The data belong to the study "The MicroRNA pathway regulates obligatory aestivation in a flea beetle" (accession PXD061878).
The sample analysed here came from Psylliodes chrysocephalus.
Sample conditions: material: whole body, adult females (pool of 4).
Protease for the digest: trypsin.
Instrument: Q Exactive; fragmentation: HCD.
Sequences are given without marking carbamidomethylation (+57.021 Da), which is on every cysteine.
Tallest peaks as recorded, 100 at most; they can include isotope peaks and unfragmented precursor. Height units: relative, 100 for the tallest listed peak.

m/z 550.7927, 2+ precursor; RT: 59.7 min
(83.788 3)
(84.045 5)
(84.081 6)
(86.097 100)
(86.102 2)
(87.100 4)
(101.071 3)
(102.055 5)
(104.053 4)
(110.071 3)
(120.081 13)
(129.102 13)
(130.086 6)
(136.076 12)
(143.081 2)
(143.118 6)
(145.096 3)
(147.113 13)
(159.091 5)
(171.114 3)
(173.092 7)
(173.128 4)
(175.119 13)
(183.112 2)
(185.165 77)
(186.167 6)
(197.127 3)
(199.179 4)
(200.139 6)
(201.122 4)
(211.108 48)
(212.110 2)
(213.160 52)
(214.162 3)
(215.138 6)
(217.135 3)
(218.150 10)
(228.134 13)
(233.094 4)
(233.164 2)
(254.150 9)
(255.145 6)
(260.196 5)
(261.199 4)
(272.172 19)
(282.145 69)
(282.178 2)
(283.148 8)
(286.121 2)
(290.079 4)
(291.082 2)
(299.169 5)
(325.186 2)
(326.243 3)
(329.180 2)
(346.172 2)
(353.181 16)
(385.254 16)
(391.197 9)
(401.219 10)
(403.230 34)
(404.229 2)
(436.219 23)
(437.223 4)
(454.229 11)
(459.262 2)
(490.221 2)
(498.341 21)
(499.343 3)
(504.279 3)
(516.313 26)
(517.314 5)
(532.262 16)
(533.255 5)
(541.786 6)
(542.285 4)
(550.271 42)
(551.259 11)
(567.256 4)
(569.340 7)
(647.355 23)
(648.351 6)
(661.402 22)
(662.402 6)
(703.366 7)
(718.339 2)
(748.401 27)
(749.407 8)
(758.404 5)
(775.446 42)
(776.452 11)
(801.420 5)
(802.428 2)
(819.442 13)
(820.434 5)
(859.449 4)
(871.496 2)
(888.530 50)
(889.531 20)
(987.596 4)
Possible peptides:
1. LN[Ammonia-loss]AATMLGQAK (confidence 65%)
Ion assignments: 147.113 (y1); 218.150 (y2); 403.230 (y4); 516.313 (y5); 647.355 (y6); 748.401 (y7); 819.442 (y8); 211.108 (b2); 282.145 (b3); 353.181 (b4); 454.229 (b5); 129.102 (y1-H2O); 130.086 (y1-NH3); 200.139 (y2-H2O); 201.122 (y2-NH3); 329.180 (y3-NH3); 401.219 (y8-H2O++); 436.219 (b5-H2O); 567.256 (b6-H2O); 183.112 (a2); 254.150 (a3); 325.186 (a4); 541.786 (precursor-H2O++); 143.081 (int(AA)); 143.118 (int(LG-CO)); 145.096 (int(AT-CO)); 171.114 (int(LG)); 173.092 (int(AT)); 233.094 (int(TM)); 299.169 (int(LGQ)); 84.045 (imm. Q-NH3); 84.081 (imm. K-NH3); 86.097 (imm. L/I); 101.071 (imm. Q); 104.053 (imm. M); 87.100 (imm. L/I 13C); 212.110 (b2 13C); 283.148 (b3 13C); 404.229 (y4 13C); 437.223 (b5-H2O 13C); 517.314 (y5 13C); 542.285 (precursor-H2O++ 13C); 749.407 (y7 13C)